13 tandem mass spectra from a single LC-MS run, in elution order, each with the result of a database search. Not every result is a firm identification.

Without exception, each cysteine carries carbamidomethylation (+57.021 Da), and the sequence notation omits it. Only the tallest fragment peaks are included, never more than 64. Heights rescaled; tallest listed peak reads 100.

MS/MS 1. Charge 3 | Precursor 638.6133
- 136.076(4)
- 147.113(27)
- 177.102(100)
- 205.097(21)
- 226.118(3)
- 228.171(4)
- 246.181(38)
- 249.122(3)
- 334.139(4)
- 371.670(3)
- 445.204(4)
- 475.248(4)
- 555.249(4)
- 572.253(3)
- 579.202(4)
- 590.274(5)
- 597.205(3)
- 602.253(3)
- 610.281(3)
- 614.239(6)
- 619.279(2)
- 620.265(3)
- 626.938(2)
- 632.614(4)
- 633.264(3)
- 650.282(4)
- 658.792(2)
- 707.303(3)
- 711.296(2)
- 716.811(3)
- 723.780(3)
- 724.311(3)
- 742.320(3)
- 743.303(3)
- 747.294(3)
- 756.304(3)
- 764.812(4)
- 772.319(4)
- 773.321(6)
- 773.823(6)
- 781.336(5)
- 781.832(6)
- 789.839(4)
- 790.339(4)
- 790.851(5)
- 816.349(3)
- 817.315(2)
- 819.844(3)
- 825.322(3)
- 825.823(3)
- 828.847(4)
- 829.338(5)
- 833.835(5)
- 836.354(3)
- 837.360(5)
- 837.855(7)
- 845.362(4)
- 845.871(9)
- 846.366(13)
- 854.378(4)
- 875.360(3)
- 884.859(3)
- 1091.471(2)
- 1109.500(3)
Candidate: GFEDNNKGYFKDNDVK with an aluminium ion in place of three protons (+23.958 Da) (unlocalised)
Confidence: 90%
Fragment annotation: a2 177.102; y2 246.181; y1 147.113; b2 205.097; y14-H2O++ 846.366; y13-H2O++ 781.832; y5 614.239; y13++ 790.851; y2-H2O 228.171; y7++ 445.204; imm. Y 136.076; y4 475.248; y9++ 555.249; b3 334.139; precursor-H2O+++ 632.614; y6-H2O 724.311; y9 1109.500; y6 742.320; b14-H2O++ 825.823; y5-NH3 597.205; y6++ 371.670; b15-H2O++ 875.360; y10-H2O++ 610.281; y9-H2O 1091.471; b12-H2O++ 711.296

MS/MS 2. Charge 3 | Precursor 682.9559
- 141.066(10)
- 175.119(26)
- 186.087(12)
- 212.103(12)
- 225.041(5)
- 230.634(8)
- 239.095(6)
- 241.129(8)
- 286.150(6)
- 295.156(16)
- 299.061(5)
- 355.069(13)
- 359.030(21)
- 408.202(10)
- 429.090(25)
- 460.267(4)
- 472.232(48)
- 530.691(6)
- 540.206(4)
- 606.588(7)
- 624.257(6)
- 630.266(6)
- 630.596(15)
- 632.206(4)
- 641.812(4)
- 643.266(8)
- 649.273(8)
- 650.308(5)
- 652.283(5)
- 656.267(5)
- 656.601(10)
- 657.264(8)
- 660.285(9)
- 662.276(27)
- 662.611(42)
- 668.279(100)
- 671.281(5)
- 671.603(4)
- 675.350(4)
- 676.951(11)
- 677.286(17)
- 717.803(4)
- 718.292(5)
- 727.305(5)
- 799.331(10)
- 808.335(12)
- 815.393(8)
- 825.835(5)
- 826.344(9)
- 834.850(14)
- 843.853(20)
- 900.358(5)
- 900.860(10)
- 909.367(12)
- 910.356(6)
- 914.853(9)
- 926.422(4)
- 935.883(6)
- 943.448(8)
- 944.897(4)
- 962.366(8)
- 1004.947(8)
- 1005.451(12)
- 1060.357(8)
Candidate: GTAMAYDQIDGAPEERER with a calcium ion in place of two protons (+37.947 Da) (unlocalised)
Confidence: 90%
Fragment annotation: y8++ 472.232; y1 175.119; y14++ 843.853; precursor-NH3+++ 677.286; y4++ 295.156; y14-H2O++ 834.850; y15++ 909.367; b3-H2O 212.103; y13++ 808.335; precursor-H2O+++ 676.951; y6++ 408.202; y13-H2O++ 799.331; b2-H2O 141.066; y15-NH3++ 900.860; y3++ 230.634; y6 815.393; y8 943.448; y15+++ 606.588; y16+++ 630.266; y16-H2O++ 935.883; y2-H2O 286.150; y15-H2O++ 900.358; y11++ 650.308; y12-NH3++ 718.292; y16++ 944.897; y3 460.267; y11-NH3++ 641.812; y12-H2O++ 717.803; y8-NH3 926.422

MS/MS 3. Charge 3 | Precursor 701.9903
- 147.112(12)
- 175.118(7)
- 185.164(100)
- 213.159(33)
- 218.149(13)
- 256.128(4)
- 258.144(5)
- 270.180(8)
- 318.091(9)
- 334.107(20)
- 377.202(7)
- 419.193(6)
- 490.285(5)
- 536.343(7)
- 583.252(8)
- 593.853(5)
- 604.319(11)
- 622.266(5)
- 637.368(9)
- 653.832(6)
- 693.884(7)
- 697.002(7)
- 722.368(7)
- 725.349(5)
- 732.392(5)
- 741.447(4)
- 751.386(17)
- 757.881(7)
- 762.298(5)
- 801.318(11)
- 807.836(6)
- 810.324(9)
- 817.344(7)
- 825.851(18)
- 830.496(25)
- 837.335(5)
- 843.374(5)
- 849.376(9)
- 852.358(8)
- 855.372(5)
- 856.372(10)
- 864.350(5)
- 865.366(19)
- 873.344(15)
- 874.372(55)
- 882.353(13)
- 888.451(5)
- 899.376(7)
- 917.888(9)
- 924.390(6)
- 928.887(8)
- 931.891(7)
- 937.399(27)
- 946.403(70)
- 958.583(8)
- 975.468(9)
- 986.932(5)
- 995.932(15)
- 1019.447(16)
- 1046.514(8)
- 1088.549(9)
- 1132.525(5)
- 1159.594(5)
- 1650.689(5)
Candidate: LVGSPPGYVGYDEGGQLTEK plus a calcium ion in place of two protons (+37.947 Da), site not determined
Confidence: 90%
Fragment annotation: a2 185.164; y18++ 946.403; y16++ 874.372; b2 213.159; y18-H2O++ 937.399; y16-H2O++ 865.366; y15++ 825.851; y19++ 995.932; y8-NH3 882.353; y1 147.112; y17++ 917.888; b3 270.180; y15-NH3++ 817.344; y3 377.202; y8 899.376; y2-H2O 258.144; y7 732.392; y15 1650.689; y19-H2O++ 986.932; y4 490.285

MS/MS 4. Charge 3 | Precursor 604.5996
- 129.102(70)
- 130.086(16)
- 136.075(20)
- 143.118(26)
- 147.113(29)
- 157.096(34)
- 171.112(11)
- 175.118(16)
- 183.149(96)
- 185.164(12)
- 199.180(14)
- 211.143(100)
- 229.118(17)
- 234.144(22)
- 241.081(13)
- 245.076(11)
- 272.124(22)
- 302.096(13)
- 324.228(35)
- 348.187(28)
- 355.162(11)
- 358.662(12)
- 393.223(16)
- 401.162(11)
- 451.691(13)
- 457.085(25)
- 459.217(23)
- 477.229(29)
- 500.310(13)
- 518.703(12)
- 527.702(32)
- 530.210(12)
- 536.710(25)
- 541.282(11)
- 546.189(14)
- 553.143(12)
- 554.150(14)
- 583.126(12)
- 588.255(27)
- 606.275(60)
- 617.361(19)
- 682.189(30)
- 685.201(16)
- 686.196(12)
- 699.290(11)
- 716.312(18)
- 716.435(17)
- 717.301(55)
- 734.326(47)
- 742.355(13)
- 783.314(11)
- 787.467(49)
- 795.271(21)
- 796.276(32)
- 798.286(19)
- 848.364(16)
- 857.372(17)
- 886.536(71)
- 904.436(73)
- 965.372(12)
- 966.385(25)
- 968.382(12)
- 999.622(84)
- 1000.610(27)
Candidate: VGDEVEIIGLQEENSK plus an iron(III) ion in place of three protons (+52.911 Da), site not determined
Confidence: 90%
Fragment annotation: y8 904.436; a2 129.102; y5 606.275; y6-NH3 717.301; y6 734.326; b2 157.096; b6 682.189; y4 477.229; y1 147.113; y3 348.187; y5-H2O 588.255; y4-H2O 459.217; y2 234.144; b3 272.124; b7 795.271; y6-H2O 716.312; y1-NH3 130.086; b5 553.143; y6-H2O++ 358.662; b9 965.372

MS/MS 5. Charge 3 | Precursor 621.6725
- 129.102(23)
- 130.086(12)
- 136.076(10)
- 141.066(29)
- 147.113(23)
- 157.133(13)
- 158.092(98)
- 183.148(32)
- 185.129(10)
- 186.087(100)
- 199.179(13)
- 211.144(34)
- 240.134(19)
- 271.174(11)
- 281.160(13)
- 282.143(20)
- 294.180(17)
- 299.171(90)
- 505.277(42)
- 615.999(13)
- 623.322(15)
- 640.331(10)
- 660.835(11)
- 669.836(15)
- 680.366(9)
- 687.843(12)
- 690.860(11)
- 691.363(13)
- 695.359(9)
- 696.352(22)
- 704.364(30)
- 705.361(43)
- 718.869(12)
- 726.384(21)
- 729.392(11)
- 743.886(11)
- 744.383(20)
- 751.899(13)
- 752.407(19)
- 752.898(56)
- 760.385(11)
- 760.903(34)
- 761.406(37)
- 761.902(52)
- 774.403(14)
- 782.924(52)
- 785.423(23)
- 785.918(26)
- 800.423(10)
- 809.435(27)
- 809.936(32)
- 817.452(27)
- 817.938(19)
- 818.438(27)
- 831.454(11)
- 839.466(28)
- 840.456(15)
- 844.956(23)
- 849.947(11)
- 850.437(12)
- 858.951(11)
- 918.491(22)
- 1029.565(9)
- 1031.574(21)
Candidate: NAILATGSRPIELPNFK and a sodium ion in place of a proton (+21.982 Da), position not fixed by the fragments
Confidence: 90%
Fragment annotation: b2 186.087; a2 158.092; b3 299.171; y14++ 782.924; y4 505.277; internal PI 211.144; internal PI-CO 183.148; y15++ 839.466; b15++ isotope 785.918; b15++ 785.423; y1 147.113; y1-H2O 129.102; y13++ 726.384; b3-NH3 282.143; y2 294.180; b12++ 623.322; y14-NH3++ 774.403; b3-H2O 281.160; internal AI-CO 157.133; y12++ isotope 691.363; precursor-NH3+++ 615.999; y1-NH3 130.086; b16-NH3++ 850.437; y12++ 690.860; b16-H2O++ 849.947; b16++ 858.951; a3 271.174; y11++ 640.331; internal AI 185.129

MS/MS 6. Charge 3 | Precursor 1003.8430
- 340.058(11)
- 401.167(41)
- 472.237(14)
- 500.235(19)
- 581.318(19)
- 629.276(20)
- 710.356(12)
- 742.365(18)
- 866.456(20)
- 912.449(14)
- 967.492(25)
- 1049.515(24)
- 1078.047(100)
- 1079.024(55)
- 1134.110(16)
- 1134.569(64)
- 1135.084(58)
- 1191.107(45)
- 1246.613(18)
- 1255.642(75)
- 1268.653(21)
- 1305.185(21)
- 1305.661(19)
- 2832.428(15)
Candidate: VGDEVEIIGLQEEN(deam)SKTTVTGVEMFRK
Confidence: 60%
Alternatives: VGDEVEIIGLQ(deam)EENSKTTVTGVEMFRK, probability 25%
The site of the modification is ambiguous.
Fragment annotation, taking the likeliest candidate: y19++ 1078.047; y22++ 1255.642; y20++ 1134.569; y21++ 1191.107; b4 401.167; y8 967.492; y18++ 1049.515; y23++ 1305.185; y11 1268.653; b6 629.276; y7 866.456; y4 581.318; b5 500.235; b7 742.365; a5 472.237; y5 710.356

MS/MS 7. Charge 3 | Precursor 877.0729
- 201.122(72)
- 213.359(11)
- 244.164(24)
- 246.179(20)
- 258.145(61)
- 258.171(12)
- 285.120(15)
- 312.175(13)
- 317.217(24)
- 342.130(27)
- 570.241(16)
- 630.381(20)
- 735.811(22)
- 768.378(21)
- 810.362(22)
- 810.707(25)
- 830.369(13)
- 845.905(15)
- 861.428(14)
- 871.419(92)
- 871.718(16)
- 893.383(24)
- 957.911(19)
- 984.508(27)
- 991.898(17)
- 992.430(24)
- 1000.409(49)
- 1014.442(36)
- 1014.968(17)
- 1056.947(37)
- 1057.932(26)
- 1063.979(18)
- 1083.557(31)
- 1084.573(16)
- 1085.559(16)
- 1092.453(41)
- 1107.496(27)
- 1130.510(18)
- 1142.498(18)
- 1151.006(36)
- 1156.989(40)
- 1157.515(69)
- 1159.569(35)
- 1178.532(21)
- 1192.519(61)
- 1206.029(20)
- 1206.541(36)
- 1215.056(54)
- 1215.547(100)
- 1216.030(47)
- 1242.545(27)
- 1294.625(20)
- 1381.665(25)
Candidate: SIGASSVIEGGQTMNPSTEDIAEAVK + a potassium ion in place of a proton (+37.956 Da) (site open)
Confidence: 40%
Fragment annotation: y24++ isotope 1215.547; b2 201.122; b3 258.145; y24++ 1215.056; y19++ 1014.442; y22++ 1151.006; y24-NH3++ 1206.541; y11 1159.569; y21++ 1107.496; y3 317.217; y24+++ 810.362; y2 246.179; y24-H2O++ 1206.029; y6 630.381; y18++ 957.911; y22-NH3++ 1142.498; y20++ 1063.979; y16++ 845.905

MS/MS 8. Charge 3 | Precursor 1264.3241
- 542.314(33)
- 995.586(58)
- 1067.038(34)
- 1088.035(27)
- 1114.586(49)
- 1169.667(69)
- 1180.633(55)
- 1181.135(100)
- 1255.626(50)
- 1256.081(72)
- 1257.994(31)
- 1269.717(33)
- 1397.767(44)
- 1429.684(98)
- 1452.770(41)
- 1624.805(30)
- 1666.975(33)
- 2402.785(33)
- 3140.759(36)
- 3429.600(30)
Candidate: VSELLSEKLDEADPISQN(deam)YFLEVSSPGAERPLKK picked at isotope +1
Confidence: 40%
Alternatives: VSELLSEKLDEADPISQ(deam)NYFLEVSSPGAERPLKK picked at isotope +1, probability 10%; VSELLSEKLDEADPISQNYFLEVSSPGAERPLKK picked at isotope +2, probability 10%
The 1 Da shift has two readings: isotope or deamidation.
Fragment annotation, taking the likeliest candidate: y21++ 1181.135; b13 1429.684; y11 1169.667; y9 995.586; b10 1114.586; y13 1397.767; y19-H2O++ 1067.038; b5 542.314; precursor-H2O+++ 1257.994; y29++ 1624.805

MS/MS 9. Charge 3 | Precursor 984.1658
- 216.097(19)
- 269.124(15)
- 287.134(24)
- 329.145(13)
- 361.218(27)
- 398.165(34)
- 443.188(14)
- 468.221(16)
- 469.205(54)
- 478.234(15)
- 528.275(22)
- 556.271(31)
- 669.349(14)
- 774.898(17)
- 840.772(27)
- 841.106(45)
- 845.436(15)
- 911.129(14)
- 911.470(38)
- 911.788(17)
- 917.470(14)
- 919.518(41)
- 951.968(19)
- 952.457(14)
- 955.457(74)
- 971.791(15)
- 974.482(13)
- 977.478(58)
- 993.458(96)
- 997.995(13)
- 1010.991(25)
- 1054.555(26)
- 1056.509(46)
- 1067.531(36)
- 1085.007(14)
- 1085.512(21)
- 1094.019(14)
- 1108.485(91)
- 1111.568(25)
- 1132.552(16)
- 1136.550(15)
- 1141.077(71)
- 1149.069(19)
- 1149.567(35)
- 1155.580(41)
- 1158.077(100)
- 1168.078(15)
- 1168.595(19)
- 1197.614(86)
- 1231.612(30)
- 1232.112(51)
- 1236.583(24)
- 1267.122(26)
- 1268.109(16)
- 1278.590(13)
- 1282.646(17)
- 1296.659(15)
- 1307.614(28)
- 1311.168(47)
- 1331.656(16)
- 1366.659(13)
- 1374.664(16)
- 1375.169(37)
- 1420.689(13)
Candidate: AEQGGIIFIDEIDKIAKN(deam)GGASSSADVSR picked at isotope +1
Confidence: 80%
Fragment annotation: y11 993.458; y12 1108.485; y23++ 1197.614; y22++ 1141.077; y26++ 1311.168; b11-H2O 1155.580; y21++ 1067.531; b6 556.271; y14 1307.614; y3 361.218; y20++ 1010.991; y13 1236.583; a6 528.275; internal GAS 216.097; y25++ 1282.646; y16++ 774.898; y22-NH3++ 1132.552; b7 669.349; b5 443.188; y15 1420.689; b3 329.145

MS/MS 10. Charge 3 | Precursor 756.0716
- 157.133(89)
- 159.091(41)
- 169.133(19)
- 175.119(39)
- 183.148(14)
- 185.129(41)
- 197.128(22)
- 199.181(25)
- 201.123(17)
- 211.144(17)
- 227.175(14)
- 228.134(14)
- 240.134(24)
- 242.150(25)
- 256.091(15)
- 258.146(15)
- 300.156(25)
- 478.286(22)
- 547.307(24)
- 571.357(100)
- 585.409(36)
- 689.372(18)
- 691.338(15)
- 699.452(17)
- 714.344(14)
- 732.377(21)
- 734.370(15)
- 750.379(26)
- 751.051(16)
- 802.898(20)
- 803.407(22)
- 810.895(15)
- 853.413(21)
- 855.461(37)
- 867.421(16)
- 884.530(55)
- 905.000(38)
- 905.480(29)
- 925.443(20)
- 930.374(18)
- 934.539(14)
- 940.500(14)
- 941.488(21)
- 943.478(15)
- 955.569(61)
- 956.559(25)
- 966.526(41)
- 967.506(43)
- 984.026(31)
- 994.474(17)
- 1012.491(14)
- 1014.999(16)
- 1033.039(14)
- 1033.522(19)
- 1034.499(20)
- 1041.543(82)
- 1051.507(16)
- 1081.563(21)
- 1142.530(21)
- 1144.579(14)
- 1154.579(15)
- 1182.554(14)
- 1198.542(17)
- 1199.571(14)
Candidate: AIDSAVEELTFIAGQKPVVTR and a sodium ion in place of a proton (+21.982 Da), position not fixed by the fragments
Confidence: 90%
Fragment annotation: y5 571.357; a2 157.133; y19++ 1041.543; y9 955.569; y8 884.530; b2 185.129; y1 175.119; y16++ 905.000; y15++ 855.461; y18++ 984.026; b3 300.156; internal IAG 242.150; internal SAV-H2O 240.134; internal PV 197.128; y9++ 478.286; internal PV-CO 169.133; y6 699.452; internal VT 201.123; b11 1198.542; b10 1051.507; internal SAV 258.146; y19-NH3++ 1033.039; y17++ 940.500

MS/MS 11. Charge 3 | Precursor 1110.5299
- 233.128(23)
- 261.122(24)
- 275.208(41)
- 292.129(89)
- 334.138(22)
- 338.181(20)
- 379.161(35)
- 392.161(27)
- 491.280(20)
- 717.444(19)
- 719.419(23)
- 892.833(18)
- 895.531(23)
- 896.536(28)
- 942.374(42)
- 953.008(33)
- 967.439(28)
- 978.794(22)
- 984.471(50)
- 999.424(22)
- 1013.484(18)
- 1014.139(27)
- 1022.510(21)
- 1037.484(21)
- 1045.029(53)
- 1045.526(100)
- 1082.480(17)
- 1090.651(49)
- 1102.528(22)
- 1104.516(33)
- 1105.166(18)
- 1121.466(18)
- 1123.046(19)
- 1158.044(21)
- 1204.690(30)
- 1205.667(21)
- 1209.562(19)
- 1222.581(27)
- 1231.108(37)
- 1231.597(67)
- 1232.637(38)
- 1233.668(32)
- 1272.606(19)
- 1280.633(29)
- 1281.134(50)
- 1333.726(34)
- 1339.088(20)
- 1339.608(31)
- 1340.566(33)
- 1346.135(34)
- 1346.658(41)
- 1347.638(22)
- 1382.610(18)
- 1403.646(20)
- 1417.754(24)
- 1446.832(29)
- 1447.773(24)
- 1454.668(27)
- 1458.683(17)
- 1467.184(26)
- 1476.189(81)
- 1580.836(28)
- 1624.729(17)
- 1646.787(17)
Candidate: GYASPYMVTDSDKMEAVLENPYILITDKK with a potassium ion in place of a proton (+37.956 Da); the site is not settled
Confidence: 90%
Fragment annotation: b3 292.129; y25++ 1476.189; y22++ isotope 1281.134; y9 1090.651; b17++ 942.374; y2 275.208; y21++ 1231.108; b4 379.161; y11 1333.726; y23++ 1346.135; precursor-H2O+++ 1104.516; y10 1204.690; y22++ 1280.633; y12 1446.832; internal PYM 392.161; y21-NH3++ 1222.581; y25-H2O++ 1467.184; y4 491.280; y6 717.444; y19++ 1123.046; b16++ 892.833; y26+++ 1013.484

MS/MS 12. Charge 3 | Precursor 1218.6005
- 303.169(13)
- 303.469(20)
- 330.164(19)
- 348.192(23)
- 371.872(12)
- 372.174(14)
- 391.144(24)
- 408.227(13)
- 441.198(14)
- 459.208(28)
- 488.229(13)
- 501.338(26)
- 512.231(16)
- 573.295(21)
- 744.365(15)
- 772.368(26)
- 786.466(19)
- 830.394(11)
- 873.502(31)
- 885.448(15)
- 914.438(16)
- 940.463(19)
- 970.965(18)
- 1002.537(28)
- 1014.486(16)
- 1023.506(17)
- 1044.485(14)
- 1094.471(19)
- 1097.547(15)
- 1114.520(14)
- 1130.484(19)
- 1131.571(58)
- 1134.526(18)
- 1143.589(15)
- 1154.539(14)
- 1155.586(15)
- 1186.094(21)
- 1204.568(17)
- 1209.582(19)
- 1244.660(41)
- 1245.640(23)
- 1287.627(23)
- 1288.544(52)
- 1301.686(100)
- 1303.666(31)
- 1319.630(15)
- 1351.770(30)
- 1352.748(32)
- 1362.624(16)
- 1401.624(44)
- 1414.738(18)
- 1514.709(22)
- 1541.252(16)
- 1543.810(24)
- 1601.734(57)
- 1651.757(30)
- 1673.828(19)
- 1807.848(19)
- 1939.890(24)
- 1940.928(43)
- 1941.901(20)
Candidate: IESEIAELEGDEKQ(deam)M(ox)FLEELGIEESGLDQLIK picked at isotope +2
Confidence: 75%
Alternatives: IESEIAELEGDEKQM(ox)FLEELGIEESGLDQLIK picked at isotope +3, probability 15%
The 1 Da shift has two readings: isotope or deamidation.
Fragment annotation, taking the likeliest candidate: y12 1301.686; y10 1131.571; y11 1244.660; y8 873.502; y9 1002.537; b4 459.208; b7 772.368; y4 501.338; y14 1543.810; y23-CH4SO++ 1287.627; y7 786.466; b3 330.164; b21++ 1204.568; b9 1014.486; y23++ 1319.630; b8 885.448; b4-H2O 441.198; internal ELE 372.174

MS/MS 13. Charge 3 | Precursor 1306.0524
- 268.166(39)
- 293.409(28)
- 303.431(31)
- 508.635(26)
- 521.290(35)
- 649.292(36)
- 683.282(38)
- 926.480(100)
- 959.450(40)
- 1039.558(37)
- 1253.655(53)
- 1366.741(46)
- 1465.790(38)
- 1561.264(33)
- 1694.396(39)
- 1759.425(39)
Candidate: VSVIGAGFTGATTAFLTAQKELADVVLVDIPQLENPTK picked at isotope +2
Confidence: 60%
Fragment annotation: y8 926.480; y11 1253.655; y12 1366.741; y32++ 1694.396; b3-H2O 268.166; y13 1465.790; y9 1039.558

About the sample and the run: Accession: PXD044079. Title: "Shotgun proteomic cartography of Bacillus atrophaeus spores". The sample material stems from Bacillus atrophaeus ATCC 9372. Sample conditions: strain: ATCC 9372; material: spores; extract: SDS-PAGE single band, trypsin digest. For digestion, trypsin was used. The mass spectrometer used for acquisition was Q Exactive HF.